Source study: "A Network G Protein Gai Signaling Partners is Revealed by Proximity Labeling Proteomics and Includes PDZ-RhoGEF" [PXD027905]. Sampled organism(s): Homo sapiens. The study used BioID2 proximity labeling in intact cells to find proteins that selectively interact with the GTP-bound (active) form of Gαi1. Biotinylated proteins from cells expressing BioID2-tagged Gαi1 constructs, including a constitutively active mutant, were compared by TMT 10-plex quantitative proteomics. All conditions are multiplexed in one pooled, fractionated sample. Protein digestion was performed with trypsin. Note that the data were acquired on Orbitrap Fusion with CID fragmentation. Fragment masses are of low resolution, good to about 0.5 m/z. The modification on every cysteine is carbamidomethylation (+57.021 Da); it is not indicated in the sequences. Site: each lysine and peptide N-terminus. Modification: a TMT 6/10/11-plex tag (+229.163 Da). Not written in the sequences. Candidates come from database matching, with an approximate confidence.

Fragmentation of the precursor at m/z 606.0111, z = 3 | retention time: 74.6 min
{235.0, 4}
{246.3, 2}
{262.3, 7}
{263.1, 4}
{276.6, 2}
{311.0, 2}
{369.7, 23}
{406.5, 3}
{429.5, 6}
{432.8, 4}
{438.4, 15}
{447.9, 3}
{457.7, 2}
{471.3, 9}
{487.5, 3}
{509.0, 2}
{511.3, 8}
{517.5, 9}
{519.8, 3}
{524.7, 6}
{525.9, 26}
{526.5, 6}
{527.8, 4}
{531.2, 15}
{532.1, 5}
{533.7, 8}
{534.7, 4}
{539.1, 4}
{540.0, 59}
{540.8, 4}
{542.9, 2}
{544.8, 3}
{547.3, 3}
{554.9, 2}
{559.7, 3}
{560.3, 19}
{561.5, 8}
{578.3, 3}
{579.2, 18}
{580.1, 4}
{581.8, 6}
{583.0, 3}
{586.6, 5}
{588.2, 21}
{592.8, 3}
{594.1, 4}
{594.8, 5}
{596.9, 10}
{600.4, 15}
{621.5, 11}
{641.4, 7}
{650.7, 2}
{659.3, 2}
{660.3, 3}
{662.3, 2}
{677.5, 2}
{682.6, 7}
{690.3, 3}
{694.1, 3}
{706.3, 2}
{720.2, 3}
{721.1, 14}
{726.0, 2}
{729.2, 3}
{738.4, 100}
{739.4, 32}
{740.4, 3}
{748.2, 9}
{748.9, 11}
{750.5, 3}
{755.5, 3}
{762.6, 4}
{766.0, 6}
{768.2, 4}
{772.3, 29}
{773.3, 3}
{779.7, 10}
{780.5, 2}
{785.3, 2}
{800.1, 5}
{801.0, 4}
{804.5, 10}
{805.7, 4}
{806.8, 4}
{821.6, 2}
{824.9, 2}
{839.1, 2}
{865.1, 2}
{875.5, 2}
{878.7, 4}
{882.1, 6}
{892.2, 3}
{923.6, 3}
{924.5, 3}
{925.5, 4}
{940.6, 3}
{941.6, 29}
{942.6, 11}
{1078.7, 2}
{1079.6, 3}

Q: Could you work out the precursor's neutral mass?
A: A neutral mass of 1815.011 Da follows from (m/z − 1.00728) × 3.

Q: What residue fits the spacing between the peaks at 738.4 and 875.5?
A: The observed gap, 137.1, agrees with the residue mass of histidine (H), 137.1.

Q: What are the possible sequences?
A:
1. SLFINHHPPGQIAR (high)

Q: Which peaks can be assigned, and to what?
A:
ion	m/z
y2	246.3
y7++	369.7
y8++	438.4
b6++	471.3
b7-H2O++ or b7-NH3++	531.2
b7++	540.0
b8++	588.2
precursor-H2O+++	600.4
y6	641.4
y7	738.4
y7 M+1	739.4
b5	804.5
b5 M+1	805.7
y8	875.5
b6	941.6
b6 M+1	942.6
b7	1078.7

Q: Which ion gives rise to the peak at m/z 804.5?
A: The peak at m/z 804.5 is assigned to b5, which represents the first 5 residues (SLFIN), charge 1+.

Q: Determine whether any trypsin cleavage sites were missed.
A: There are none.